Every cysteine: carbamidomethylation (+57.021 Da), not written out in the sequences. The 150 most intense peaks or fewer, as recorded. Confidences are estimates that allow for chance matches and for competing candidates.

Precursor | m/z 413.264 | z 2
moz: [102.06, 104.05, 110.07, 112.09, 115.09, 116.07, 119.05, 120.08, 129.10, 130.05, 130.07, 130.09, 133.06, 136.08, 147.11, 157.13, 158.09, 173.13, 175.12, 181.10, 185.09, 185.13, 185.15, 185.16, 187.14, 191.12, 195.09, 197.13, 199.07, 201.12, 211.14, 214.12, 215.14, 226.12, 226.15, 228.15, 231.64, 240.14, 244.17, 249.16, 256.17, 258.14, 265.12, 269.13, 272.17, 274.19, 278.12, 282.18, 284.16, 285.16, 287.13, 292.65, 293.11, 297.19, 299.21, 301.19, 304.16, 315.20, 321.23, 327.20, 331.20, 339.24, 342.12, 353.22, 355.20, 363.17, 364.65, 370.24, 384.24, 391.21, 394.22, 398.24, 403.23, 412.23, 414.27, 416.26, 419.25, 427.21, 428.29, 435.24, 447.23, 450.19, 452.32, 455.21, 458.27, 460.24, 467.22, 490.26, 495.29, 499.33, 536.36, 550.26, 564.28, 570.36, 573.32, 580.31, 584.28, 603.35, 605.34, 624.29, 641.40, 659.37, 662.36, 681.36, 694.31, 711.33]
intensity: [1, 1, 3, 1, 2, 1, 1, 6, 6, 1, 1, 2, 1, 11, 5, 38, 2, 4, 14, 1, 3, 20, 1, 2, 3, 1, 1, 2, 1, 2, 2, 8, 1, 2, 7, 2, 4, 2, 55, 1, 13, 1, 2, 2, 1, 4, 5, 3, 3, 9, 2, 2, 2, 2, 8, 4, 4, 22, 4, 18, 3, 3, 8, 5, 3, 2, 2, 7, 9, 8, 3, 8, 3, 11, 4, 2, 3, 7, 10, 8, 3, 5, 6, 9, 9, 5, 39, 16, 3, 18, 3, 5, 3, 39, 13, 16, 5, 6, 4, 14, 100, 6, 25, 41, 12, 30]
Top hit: ALAAALAPK 99%
Matched intensity: 45%; Bonds covered: 7 of 8; Measured neutral mass: 824.513 Da; Order not fixed by the main ion series: A1-L2
Labelled peaks: 147.11 y1 | 244.17 y2 | 315.20 y3 | 428.29 y4 | 499.33 y5 | 570.36 y6 | 641.40 y7 | 185.13 b2 | 256.17 b3 | 327.20 b4 | 398.24 b5 | 129.10 y1-H2O | 130.09 y1-NH3 | 226.15 y2-H2O | 297.19 y3-H2O | 157.13 a2 | 299.21 a4 | 370.24 a5 | 214.12 internal AAA | 282.18 internal LAP | 353.22 internal ALAP

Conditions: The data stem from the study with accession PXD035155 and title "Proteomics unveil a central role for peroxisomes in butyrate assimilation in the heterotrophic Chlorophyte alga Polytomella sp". Derived from Polytomella sp. SAG 198.80. Sample details: strain: SAG 198.80; material: cells; medium: HBP medium with butyrate (1 gC/L); time: exponential growth phase. The enzyme used for digestion was trypsin. Which instrument? Q Exactive HF.